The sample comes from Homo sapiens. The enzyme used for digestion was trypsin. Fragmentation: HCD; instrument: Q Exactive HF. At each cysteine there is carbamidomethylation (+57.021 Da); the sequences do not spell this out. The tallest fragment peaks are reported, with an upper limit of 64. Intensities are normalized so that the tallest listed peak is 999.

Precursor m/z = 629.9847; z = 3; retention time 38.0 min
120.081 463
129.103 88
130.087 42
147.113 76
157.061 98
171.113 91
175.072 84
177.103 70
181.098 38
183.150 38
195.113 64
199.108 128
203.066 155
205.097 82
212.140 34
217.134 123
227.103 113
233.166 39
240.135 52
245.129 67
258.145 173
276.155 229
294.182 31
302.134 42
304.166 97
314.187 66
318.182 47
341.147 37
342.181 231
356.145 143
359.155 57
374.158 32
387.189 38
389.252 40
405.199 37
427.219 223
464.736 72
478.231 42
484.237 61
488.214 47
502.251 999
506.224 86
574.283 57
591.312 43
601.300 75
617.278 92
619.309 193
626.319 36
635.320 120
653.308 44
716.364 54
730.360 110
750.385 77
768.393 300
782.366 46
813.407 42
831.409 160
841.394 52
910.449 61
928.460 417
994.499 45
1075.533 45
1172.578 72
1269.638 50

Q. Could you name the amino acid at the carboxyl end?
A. That is lysine (K).

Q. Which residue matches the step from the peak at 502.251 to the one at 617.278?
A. The gap amounts to 115.027; the matching residue is aspartate (D) at residue mass 115.027.

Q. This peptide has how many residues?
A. Length: 17 residues.

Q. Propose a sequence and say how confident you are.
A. SDVGFLPPFPTLDPEEK
Certainty: firm, 99%
Not ruled out: none

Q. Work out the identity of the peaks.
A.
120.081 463 imm(F)
129.103 88 y1-H2O+
130.087 42 y1-NH3+
147.113 76 y1+
157.061 98 ?
171.113 91 internal-PT-CO
175.072 84 a2+
177.103 70 internal-GF-CO
181.098 38 internal-PT-H2O
183.150 38 ?
195.113 64 internal-PP
199.108 128 internal-PT
203.066 155 b2+
205.097 82 internal-GF
212.140 34 ?
217.134 123 internal-PF-CO
227.103 113 internal-PE
233.166 39 ?
240.135 52 ?
245.129 67 internal-PF
258.145 173 y2-H2O+
276.155 229 y2+
294.182 31 ?
302.134 42 b3+
304.166 97 internal-VGF
314.187 66 ?
318.182 47 internal-GFL
341.147 37 b4-H2O+
342.181 231 internal-PPF
356.145 143 internal-PEE
359.155 57 b4+
374.158 32 ?
387.189 38 y3-H2O+
389.252 40 ?
405.199 37 y3+
427.219 223 internal-PTLD
464.736 72 y8++
478.231 42 a5+
484.237 61 y4-H2O+
488.214 47 b5-H2O+
502.251 999 y4+
506.224 86 b5+
574.283 57 ?
591.312 43 a6+
601.300 75 b6-H2O+
617.278 92 y5+
619.309 193 b6+
626.319 36 y11-H2O++
635.320 120 y11++
653.308 44 ?
716.364 54 b7+
730.360 110 y6+
750.385 77 ?
768.393 300 ?
782.366 46 ?
813.407 42 b8+
831.409 160 y7+
841.394 52 ?
910.449 61 y8-H2O+
928.460 417 y8+
994.499 45 ?
1075.533 45 y9+
1172.578 72 y10+
1269.638 50 y11+

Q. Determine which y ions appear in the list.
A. y1, y2, y3, y4, y5, y6, y7, y8, y9, y10 and y11.

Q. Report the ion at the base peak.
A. m/z 502.251 is identified as y4+, representing the last 4 residues (PEEK), charge 1+.

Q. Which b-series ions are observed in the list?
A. b2, b3, b4, b5, b6, b7 and b8.